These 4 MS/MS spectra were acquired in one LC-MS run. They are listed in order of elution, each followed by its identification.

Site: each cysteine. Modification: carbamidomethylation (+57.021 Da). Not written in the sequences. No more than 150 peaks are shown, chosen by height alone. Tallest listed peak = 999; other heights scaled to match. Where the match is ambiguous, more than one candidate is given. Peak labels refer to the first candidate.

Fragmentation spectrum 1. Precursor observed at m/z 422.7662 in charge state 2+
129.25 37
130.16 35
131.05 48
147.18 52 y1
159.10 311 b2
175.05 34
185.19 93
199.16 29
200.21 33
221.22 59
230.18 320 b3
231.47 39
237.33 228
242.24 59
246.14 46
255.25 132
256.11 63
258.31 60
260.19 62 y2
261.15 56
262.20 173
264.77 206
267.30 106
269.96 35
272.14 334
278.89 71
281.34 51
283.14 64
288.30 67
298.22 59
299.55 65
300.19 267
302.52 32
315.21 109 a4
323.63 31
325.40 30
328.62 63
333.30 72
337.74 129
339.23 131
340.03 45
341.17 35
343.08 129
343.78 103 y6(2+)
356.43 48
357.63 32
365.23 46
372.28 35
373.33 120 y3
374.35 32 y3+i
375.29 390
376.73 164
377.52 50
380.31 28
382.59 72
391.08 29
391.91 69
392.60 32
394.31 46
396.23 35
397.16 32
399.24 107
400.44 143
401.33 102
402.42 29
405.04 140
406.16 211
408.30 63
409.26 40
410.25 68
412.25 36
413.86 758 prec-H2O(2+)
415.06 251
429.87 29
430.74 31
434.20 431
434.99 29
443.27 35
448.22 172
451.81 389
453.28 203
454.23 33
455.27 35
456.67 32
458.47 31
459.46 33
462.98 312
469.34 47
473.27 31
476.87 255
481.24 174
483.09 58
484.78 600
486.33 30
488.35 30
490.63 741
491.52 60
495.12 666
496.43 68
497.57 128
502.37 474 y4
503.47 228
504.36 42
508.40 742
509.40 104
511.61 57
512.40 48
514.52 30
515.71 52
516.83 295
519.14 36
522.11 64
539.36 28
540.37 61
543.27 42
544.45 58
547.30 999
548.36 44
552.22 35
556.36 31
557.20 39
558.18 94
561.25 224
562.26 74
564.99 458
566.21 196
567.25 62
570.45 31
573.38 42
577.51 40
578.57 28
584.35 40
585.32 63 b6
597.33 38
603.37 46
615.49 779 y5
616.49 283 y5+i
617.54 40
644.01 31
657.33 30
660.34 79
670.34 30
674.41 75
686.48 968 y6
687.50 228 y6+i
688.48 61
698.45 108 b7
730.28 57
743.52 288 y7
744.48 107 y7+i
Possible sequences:
  TGAIEILK (confidence 0.99)
Precursor mass error: +13.3 ppm
Bond coverage: 7 of 7

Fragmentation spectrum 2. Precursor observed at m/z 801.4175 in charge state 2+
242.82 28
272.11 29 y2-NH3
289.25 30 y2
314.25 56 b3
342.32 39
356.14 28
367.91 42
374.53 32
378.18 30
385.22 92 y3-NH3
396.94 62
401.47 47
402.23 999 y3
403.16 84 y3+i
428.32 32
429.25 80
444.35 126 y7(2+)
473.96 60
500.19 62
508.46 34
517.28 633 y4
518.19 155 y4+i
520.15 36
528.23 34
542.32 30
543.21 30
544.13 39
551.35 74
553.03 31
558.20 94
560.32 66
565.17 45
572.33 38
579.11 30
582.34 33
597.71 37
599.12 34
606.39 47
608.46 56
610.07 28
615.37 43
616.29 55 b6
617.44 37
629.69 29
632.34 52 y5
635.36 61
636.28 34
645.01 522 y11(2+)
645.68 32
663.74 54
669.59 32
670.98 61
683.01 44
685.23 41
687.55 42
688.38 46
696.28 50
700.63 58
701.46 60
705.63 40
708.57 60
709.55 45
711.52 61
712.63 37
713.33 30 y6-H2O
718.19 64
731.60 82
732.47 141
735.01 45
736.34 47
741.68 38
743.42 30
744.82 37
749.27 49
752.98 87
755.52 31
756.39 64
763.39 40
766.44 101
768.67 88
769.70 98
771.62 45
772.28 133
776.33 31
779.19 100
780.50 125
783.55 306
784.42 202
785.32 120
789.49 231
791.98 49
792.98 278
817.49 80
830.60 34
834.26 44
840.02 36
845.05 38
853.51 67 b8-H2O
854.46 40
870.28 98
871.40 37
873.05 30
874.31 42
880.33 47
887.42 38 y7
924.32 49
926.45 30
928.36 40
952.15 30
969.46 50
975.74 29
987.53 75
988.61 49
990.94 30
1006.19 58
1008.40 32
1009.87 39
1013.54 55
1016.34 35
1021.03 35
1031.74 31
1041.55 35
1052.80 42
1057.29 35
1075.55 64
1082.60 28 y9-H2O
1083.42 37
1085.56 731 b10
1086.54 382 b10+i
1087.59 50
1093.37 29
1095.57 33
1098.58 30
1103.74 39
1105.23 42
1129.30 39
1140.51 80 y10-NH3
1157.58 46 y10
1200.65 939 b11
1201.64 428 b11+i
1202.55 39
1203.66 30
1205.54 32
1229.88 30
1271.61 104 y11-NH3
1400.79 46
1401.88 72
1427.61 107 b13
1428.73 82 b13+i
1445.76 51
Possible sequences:
  ALEMGNVRVDDINR (confidence 0.99)
Precursor mass error: +13.3 ppm
Bond coverage: 9 of 13

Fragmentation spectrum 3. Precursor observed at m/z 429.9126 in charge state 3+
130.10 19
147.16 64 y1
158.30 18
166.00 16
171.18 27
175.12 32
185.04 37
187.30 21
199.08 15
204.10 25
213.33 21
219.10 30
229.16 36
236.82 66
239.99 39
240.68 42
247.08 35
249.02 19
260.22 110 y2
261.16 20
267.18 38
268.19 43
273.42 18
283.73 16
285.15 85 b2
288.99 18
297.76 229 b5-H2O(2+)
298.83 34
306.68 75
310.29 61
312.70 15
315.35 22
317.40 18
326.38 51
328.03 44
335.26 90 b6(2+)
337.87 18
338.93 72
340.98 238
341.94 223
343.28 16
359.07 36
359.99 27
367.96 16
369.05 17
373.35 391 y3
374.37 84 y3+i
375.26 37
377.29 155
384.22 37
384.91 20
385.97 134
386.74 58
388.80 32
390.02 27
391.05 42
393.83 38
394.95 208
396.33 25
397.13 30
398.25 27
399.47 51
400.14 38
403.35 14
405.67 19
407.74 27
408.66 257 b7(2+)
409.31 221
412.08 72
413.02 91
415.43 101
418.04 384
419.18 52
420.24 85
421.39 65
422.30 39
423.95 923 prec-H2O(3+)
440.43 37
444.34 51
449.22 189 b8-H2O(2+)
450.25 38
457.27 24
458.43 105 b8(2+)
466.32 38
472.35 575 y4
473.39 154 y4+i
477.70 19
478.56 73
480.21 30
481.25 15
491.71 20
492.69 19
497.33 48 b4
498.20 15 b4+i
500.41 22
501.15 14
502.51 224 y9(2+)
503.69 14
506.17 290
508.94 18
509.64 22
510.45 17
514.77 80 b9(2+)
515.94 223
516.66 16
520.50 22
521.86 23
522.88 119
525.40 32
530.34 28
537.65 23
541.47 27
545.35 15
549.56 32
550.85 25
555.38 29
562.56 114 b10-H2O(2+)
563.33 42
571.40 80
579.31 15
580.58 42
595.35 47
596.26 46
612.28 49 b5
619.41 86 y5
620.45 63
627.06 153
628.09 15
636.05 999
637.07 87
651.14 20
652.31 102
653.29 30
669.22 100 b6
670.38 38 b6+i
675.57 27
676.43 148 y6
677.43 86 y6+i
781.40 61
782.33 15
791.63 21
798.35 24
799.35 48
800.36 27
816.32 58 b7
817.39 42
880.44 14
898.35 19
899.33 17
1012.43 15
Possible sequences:
  QRPDDGFVLLK (confidence 0.99)
Precursor mass error: +13.7 ppm
Bond coverage: 8 of 10

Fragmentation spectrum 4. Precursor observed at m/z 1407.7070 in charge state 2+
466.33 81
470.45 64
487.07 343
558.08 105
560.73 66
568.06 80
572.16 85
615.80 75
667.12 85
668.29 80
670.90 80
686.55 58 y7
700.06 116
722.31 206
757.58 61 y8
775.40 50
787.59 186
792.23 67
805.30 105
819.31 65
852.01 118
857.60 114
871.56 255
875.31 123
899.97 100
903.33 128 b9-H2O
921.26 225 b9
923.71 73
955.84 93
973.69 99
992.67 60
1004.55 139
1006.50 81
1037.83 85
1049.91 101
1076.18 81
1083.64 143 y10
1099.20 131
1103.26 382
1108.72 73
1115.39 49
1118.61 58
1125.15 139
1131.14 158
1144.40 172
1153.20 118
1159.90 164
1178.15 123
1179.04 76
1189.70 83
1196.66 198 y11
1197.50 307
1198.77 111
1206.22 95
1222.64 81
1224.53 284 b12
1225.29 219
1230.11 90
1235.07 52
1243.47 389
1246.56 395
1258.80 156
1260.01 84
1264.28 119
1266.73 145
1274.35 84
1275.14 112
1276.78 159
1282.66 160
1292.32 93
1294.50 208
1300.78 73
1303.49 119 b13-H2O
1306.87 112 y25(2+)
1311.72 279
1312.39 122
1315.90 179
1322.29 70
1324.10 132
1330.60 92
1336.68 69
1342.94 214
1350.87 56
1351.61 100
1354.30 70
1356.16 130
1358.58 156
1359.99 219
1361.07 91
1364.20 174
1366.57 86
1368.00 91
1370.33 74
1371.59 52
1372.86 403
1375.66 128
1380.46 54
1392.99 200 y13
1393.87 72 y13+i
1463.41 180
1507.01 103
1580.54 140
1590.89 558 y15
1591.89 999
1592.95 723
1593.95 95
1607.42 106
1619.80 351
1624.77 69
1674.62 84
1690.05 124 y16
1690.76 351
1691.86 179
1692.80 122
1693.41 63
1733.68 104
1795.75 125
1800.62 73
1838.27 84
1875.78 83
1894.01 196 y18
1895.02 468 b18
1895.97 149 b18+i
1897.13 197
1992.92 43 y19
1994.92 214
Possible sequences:
  DSGCTVSDVGM(ox)VPTPVLYYAANILAGK (confidence 0.90)
Precursor mass error: +13.5 ppm
Bond coverage: 11 of 26

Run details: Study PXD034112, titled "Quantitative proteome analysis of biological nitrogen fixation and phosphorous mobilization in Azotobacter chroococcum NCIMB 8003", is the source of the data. Label-free quantitative proteomics of the free-living diazotroph Azotobacter chroococcum grown under nitrogen-fixing (diazotrophic) and/or phosphorus-mobilizing conditions. Cells were sampled at matched growth and consumption rates to compare proteome changes between conditions. The dataset was later reanalysed to test how statistical methods affect functional enrichment. Cells washed in phosphate buffer, sonicated, proteins precipitated with 2D Clean-Up kit, resuspended in urea buffer; label-free LC-MS/MS on Orbitrap Fusion. The sample: organism: Azotobacter chroococcum; strain: NCIMB 8003; material: cells. Digestion protease: trypsin. Spectra were acquired by CID fragmentation; the instrument was Orbitrap Fusion. Low-resolution MS/MS; allow 0.5 m/z on fragment masses.